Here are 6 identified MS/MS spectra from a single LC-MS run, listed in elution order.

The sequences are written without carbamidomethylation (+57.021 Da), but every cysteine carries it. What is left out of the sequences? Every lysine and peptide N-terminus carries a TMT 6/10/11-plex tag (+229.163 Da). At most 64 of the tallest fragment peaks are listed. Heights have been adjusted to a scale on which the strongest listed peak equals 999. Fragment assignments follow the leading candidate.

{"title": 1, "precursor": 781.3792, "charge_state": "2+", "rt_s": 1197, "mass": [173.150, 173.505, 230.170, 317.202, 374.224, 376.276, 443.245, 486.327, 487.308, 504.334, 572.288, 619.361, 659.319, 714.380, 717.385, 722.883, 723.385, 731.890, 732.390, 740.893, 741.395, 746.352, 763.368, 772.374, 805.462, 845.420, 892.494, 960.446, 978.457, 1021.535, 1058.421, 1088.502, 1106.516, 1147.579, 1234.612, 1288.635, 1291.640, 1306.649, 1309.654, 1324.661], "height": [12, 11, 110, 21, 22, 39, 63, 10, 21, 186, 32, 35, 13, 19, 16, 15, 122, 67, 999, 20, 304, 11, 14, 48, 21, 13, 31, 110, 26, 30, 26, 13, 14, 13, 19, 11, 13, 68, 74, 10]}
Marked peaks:
230.170: cleaved tag
317.202: b1
374.224: b2
376.276: y1
443.245: b3-H3PO4
486.327: y2-H2O
487.308: y2-NH3
504.334: y2
572.288: b4-H3PO4
619.361: y3
659.319: b5-H3PO4
732.390: p-H3PO4++
746.352: b6-H3PO4
772.374: p-H2O++
805.462: y5
845.420: b7-H3PO4
892.494: y6
960.446: b8-H3PO4
1021.535: y7
1058.421: b8
1088.502: b9-H3PO4
1147.579: y9-H3PO4
Proposed peptide: SGS(ph)ESSVDQK
Assignment confidence: secure
Could also be: none
Precursor error: +0.0 ppm
Explained intensity: 69%
From protein: Serine/arginine repetitive matrix protein 2 (SRRM2, Q9UQ35)
Order not shown by the fragments: S6-V7

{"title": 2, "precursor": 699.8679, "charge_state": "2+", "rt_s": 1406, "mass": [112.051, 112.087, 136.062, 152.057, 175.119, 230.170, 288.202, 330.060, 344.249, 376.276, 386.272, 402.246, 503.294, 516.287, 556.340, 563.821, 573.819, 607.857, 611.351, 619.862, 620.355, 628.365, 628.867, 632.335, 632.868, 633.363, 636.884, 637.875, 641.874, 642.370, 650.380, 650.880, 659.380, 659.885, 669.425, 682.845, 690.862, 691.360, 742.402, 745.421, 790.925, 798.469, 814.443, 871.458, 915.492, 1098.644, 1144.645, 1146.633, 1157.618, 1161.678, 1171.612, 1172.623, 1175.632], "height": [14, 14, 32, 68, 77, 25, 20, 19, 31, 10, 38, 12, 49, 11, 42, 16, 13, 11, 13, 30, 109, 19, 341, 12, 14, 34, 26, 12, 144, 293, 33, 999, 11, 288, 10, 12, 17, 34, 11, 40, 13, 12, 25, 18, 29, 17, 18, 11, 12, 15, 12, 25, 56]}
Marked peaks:
112.087: immonium R-NH3
175.119: y1
230.170: cleaved tag
288.202: y2
386.272: b1
402.246: y3
503.294: y4
556.340: b3-H3PO4
563.821: b8-H3PO4++
632.335: y5
650.880: p-H3PO4++
669.425: b4-H3PO4
690.862: p-H2O++
691.360: p-NH3++
745.421: y6
798.469: b5-H3PO4
814.443: y7-H3PO4
915.492: y8-H3PO4
Proposed peptide: RTS(ph)IETNIR
Assignment confidence: probable
Could also be: RT(ph)SIETNIR, outside chance
Precursor error: -1.3 ppm
Explained intensity: 45%
Order not shown by the fragments: T2-S3

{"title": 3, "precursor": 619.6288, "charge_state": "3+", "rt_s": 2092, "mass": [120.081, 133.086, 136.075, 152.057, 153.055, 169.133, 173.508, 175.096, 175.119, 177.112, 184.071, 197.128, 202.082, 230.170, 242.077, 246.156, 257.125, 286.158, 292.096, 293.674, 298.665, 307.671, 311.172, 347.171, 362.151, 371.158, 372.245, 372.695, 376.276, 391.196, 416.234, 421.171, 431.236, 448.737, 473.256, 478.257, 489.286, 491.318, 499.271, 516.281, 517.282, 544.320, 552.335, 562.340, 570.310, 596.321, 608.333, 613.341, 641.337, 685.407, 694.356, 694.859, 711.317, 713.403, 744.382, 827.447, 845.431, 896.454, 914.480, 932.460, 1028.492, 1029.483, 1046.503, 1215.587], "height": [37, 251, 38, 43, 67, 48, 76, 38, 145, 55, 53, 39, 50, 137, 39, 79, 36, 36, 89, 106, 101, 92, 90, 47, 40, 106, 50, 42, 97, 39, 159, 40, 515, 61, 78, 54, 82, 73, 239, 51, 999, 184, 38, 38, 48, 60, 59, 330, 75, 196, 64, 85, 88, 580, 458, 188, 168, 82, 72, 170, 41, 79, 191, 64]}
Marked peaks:
169.133: int. PV-CO
175.119: y1
184.071: int. NS-H2O
197.128: int. PV
202.082: int. NS
230.170: cleaved tag
246.156: y2
257.125: int. GQA
311.172: int. PVN
372.695: y7-H3PO4++
416.234: b2
431.236: y4
489.286: a3
499.271: b3-H2O
517.282: b3
544.320: y5
596.321: b4-H2O
613.341: y6-H3PO4
685.407: a5
711.317: y6
713.403: b5
744.382: y7-H3PO4
827.447: b6
845.431: y8-H3PO4
914.480: b7
932.460: y9-H3PO4
1046.503: y10-H3PO4
1215.587: b10-H3PO4
Proposed peptide: GETPVNSTMS(ph)IGQAR
Assignment confidence: secure
Could also be: none
Precursor error: -3.0 ppm
Explained intensity: 69%
From protein: Guanine nucleotide-binding protein G(I)/G(S)/G(O) subunit gamma-3 (GNG3, P63215)
Order not shown by the fragments: G1-E2, P4-V5, T8-M9, G12-Q13

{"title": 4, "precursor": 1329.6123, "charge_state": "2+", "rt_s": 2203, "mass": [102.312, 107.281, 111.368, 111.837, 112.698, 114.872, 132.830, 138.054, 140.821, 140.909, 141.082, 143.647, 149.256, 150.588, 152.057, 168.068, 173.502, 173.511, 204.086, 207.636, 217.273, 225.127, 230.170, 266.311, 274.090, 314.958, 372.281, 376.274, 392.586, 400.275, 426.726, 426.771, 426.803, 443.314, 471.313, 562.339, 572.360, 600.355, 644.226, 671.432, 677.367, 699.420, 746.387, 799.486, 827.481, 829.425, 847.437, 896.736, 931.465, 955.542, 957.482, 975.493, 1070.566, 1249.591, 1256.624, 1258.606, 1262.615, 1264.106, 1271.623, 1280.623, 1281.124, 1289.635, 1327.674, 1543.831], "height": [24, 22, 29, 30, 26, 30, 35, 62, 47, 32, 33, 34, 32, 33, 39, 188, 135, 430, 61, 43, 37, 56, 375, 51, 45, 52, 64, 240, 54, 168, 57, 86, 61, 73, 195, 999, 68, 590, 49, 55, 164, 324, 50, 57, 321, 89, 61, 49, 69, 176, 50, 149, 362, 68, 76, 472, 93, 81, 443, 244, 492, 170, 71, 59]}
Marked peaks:
230.170: cleaved tag
372.281: a2
376.274: y1
400.275: b2
443.314: a3
471.313: b3
562.339: y3
572.360: a4
600.355: b4
671.432: a5
677.367: y4
699.420: b5
746.387: y5-H3PO4
799.486: a6
827.481: b6
847.437: y6-H3PO4
955.542: b7
975.493: y8-H3PO4
1070.566: b8
1256.624: b10
1280.623: p-H3PO4++
1281.124: p-H3PO4++ iso1
1327.674: b11
Proposed peptide: GLAEVQQDGEAEEGATS(ph)DGEK
Assignment confidence: probable
Could also be: GLAEVQQDGEAEEGAT(ph)SDGEK, outside chance
Precursor error: -0.4 ppm
Explained intensity: 60%
From protein: A-kinase anchor protein 12 (AKAP12, Q02952)
Order not shown by the fragments: G1-L2, G9-E10, E12-S17, G19-E20

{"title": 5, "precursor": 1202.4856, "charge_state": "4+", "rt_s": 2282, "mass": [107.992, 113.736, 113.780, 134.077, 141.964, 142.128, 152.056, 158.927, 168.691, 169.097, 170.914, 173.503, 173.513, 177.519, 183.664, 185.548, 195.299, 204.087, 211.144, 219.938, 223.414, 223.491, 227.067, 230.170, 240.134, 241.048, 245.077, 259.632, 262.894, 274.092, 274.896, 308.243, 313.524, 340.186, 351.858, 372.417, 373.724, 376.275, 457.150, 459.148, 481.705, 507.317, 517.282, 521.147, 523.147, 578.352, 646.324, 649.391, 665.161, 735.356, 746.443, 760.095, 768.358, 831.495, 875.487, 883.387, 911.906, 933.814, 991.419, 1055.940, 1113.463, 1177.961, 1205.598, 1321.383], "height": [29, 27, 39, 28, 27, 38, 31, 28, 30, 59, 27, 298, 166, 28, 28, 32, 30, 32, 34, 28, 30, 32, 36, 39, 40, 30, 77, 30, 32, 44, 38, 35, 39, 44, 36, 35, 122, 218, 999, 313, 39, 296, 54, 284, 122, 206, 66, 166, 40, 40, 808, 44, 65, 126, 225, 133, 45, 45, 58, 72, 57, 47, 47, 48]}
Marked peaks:
169.097: int. PA
227.067: int. ED-H2O
230.170: cleaved tag
240.134: int. PAA
245.077: int. ED
340.186: int. IEP
373.724: y5++
376.275: y1
507.317: y2
517.282: b5++
578.352: y3
646.324: b7++
649.391: y4
746.443: y5
768.358: b9++
831.495: b3
875.487: y6
883.387: b11++
991.419: b13++
1055.940: b14++
1113.463: b15++
Proposed peptide: KEDSDEEEDDDSEEDEEDDEDEDEDEDEIEPAAMK
Assignment confidence: probable
Could also be: none
Precursor error: -2.3 ppm
Explained intensity: 46%
From protein: Nucleolin (NCL, P19338)
Order not shown by the fragments: K1-D3, S4-D5, E8-D9, S12-E13, E16-I29

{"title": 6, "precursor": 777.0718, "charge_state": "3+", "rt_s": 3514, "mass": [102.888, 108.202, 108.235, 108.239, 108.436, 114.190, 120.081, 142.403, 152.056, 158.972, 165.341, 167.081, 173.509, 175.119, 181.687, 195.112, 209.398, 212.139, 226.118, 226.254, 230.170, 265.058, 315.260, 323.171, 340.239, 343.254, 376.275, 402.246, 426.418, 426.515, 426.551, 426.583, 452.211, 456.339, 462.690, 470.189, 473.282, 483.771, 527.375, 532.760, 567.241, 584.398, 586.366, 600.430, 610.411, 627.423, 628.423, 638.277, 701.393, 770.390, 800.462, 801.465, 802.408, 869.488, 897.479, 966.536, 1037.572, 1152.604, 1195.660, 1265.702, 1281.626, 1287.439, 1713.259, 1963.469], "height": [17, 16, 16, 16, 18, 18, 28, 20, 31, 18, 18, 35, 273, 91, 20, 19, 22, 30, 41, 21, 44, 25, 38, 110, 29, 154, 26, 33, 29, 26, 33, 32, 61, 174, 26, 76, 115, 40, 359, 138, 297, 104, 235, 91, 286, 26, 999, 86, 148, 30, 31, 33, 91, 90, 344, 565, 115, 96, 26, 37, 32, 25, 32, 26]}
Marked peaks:
175.119: y1
195.112: int. PP
226.118: int. PQ
230.170: cleaved tag
265.058: int. PS(ph)
315.260: a1
323.171: int. PPQ
343.254: b1
402.246: y3
452.211: int. PPQE
456.339: b2
470.189: int. PQED
473.282: y4
483.771: y9-H3PO4++
527.375: b3
532.760: y9++
567.241: int. PPQED
586.366: y5
600.430: a4
610.411: b4-H2O
628.423: b4
638.277: int. PPQEDA
701.393: y6
800.462: y7
802.408: y15-H3PO4++
869.488: y8-H3PO4
966.536: y9-H3PO4
1037.572: y10-H3PO4
1152.604: y11-H3PO4
1265.702: b10
Proposed peptide: ILATPPQEDAPS(ph)VDIANIR
Assignment confidence: secure
Could also be: none
Precursor error: +0.3 ppm
Explained intensity: 76%
From protein: Transketolase (TKT, P29401)
Order not shown by the fragments: P5-A10, P11-S12, N17-I18

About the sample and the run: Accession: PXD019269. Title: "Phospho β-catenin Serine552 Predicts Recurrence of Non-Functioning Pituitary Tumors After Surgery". Sample species: Homo sapiens. Phosphoproteomic comparison of non-functioning pituitary neuroendocrine tumours grouped as non-invasive/non-recurrent, invasive and recurrent, aiming to find phosphorylation markers of recurrence after surgery. Tumour lysates were pooled per subgroup, TMT 4-plex labelled, combined, fractionated into 12 fractions and each fraction run in duplicate. SDS lysis of frozen tumour tissue, pooling per subgroup, trypsin digestion, TMT 4-plex labelling, basic pH RP fractionation into 12 fractions, TiO2 phosphopeptide enrichment; nanoLC-MS/MS on Orbitrap Fusion/Velos, HCD, data-dependent. Experimental condition: material: pituitary tumour tissue; clinical group: non-functioning pituitary tumour; extract: TiO2 phosphopeptide enrichment; tmt channels: non-invasive/non-recurrent (126), invasive (127, 129), recurrent (130); fraction: bRPLC fraction 6. Proteins were cut into peptides with trypsin. Fragmentation was carried out by HCD.